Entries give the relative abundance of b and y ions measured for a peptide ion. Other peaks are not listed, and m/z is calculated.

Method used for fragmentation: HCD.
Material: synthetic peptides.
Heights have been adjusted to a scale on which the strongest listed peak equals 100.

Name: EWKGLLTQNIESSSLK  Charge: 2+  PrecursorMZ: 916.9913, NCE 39
```
147.113 ... 100% y1,
260.197 ... 42% y2,
347.229 ... 45% y3,
434.261 ... 45% y4,
439.235 ... 8% y8++,
501.246 ... 32% b4,
521.293 ... 96% y5,
610.330 ... 12% y11++,
614.330 ... 18% b5,
650.336 ... 58% y6,
763.420 ... 20% y7,
852.470 ... 12% y15++,
877.463 ... 33% y8,
1106.569 ... 35% y10,
1219.653 ... 15% y11
```

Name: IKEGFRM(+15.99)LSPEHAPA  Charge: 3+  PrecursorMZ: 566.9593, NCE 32
```
187.108 ... 100% y2,
242.186 ... 7% b2,
258.145 ... 13% y3,
371.229 ... 4% b3,
395.204 ... 3% y4,
496.273 ... 1% b8++,
539.789 ... 3% b9++,
588.316 ... 1% b10++,
621.299 ... 4% y6,
652.837 ... 12% b11++,
664.824 ... 15% y12++,
721.366 ... 19% b12++,
729.346 ... 17% y13++,
756.885 ... 18% b13++,
793.393 ... 8% y14++,
1078.571 ... 2% b9,
1304.667 ... 6% b11,
1328.642 ... 1% y12
```

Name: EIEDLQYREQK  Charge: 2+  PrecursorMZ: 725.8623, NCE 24
```
147.113 ... 22% y1,
243.134 ... 26% b2,
275.171 ... 38% y2,
372.177 ... 8% b3,
404.214 ... 10% y3,
482.764 ... 27% y7++,
487.203 ... 38% b4,
540.278 ... 40% y8++,
560.315 ... 25% y4,
588.780 ... 3% b9++,
600.288 ... 16% b5,
604.799 ... 100% y9++,
652.810 ... 4% b10++,
661.341 ... 34% y10++,
723.378 ... 56% y5,
728.346 ... 11% b6,
851.437 ... 59% y6,
891.409 ... 4% b7,
964.521 ... 49% y7,
1079.548 ... 37% y8,
1176.553 ... 46% b9,
1208.591 ... 45% y9,
1304.612 ... 24% b10
```

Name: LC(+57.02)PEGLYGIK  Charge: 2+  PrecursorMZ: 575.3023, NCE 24
```
147.113 ... 1% y1,
274.122 ... 48% b2,
317.218 ... 1% y3,
438.745 ... 23% y8++,
480.282 ... 1% y4,
518.760 ... 10% y9++,
650.387 ... 3% y6,
670.323 ... 1% b6,
779.430 ... 1% y7,
876.483 ... 100% y8,
1003.492 ... 1% b9,
1036.513 ... 1% y9
```

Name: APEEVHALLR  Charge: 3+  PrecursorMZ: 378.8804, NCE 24
```
169.097 ... 7% b2,
175.119 ... 7% y1,
236.666 ... 1% y4++,
288.203 ... 7% y2,
298.140 ... 1% b3,
305.195 ... 19% y5++,
332.158 ... 10% b6++,
354.729 ... 20% y6++,
401.287 ... 19% y3,
419.251 ... 11% y7++,
472.324 ... 50% y4,
483.772 ... 68% y8++,
526.251 ... 1% b5,
532.298 ... 100% y9++,
609.383 ... 23% y5,
663.310 ... 2% b6,
708.452 ... 10% y6,
837.494 ... 12% y7,
966.537 ... 6% y8
```

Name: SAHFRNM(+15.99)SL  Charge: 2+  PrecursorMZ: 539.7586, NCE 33
```
110.071 ... 55% Imm-H,
132.102 ... 7% y1,
159.076 ... 9% b2,
219.134 ... 9% y2,
296.135 ... 37% b3,
357.178 ... 11% b6++,
430.695 ... 22% b7++,
443.204 ... 6% b4,
460.724 ... 100% y7++,
474.211 ... 14% b8++,
496.243 ... 9% y8++,
599.305 ... 5% b5,
636.313 ... 19% y5,
713.348 ... 8% b6,
783.382 ... 64% y6,
860.383 ... 4% b7,
920.441 ... 16% y7
```

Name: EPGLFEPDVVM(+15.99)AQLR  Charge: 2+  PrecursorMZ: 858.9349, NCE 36
```
175.119 ... 26% y1,
227.103 ... 7% b2,
284.124 ... 11% b3,
288.203 ... 11% y2,
397.208 ... 10% b4,
416.262 ... 9% y3,
487.299 ... 25% y4,
522.779 ... 10% y9++,
544.277 ... 10% b5,
634.334 ... 13% y5,
673.319 ... 3% b6,
733.403 ... 17% y6,
832.471 ... 22% y7,
947.498 ... 10% y8,
1044.551 ... 100% y9,
1173.593 ... 25% y10,
1320.662 ... 19% y11
```

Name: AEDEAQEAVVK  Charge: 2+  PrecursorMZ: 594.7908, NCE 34
```
147.113 ... 36% y1,
201.087 ... 95% b2,
246.181 ... 33% y2,
316.114 ... 63% b3,
345.250 ... 19% y3,
372.716 ... 3% y7++,
416.287 ... 30% y4,
445.157 ... 11% b4,
494.751 ... 3% y9++,
516.194 ... 4% b5,
545.329 ... 35% y5,
644.252 ... 19% b6,
673.388 ... 40% y6,
744.425 ... 74% y7,
873.468 ... 24% y8,
988.495 ... 100% y9,
1117.537 ... 5% y10
```